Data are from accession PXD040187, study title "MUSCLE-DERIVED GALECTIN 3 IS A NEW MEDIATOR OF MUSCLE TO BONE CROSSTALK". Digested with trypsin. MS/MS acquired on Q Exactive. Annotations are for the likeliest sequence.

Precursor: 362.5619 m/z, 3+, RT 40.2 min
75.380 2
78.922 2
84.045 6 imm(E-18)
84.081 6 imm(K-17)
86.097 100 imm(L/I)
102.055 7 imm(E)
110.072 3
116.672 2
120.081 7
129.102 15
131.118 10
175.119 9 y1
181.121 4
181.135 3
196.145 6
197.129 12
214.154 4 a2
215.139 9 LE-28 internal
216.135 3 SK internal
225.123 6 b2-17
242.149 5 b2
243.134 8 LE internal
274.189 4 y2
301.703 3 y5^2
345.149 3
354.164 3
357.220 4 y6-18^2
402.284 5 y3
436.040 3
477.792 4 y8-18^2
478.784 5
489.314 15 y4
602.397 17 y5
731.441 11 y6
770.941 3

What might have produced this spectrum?
LQLELSKVR (prob. 0.99)

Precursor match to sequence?
Calculation gives m/z 362.5608, hence an error of +3.2 ppm.

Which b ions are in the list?
b2.